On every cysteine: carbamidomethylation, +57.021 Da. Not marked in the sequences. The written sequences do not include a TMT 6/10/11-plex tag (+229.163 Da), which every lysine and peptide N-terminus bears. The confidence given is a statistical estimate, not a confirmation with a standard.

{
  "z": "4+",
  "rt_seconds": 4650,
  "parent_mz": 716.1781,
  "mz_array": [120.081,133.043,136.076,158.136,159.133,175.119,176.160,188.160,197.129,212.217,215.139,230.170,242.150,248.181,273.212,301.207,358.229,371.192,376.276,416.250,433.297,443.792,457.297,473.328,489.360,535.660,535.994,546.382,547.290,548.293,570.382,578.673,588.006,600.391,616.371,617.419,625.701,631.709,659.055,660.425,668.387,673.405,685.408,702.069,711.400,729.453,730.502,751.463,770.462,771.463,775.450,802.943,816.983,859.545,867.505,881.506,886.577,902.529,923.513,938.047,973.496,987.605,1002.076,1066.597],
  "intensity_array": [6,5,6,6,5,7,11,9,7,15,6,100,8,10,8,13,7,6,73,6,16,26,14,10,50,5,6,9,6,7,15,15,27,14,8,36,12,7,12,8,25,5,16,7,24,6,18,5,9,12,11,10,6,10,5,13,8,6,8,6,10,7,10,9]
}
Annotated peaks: 230.170 -> cleaved tag, 242.150 -> int LQ, 273.212 -> a1, 301.207 -> b1, 371.192 -> int ELQ, 376.276 -> y1, 443.792 -> b4^2, 489.360 -> y2, 588.006 -> b9^3, 600.391 -> y3-NH3, 617.419 -> y3, 625.701 -> b10^3, 668.387 -> b11^3, 711.400 -> b12^3, 730.502 -> y4, 751.463 -> b7^2, 816.983 -> b8^2, 859.545 -> y5, 881.506 -> b9^2, 886.577 -> b4, 938.047 -> b10^2, 987.605 -> y6, 1002.076 -> b11^2, 1066.597 -> b12^2
Peptide: ALKDEEKMELQEIQLK (confidence 99%)
PTMs: only the fixed ones
Elemental formula: C116[13C]16H225N25[15N]4O37S
Share of listed intensity explained: 60%
Backbone bonds with an ion: 11 of 15

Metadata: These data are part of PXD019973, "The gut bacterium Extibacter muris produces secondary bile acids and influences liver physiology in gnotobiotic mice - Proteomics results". Species sampled: Mus musculus. Sample details: material: liver. Digestion was done with trypsin. The instrument was Q Exactive HF.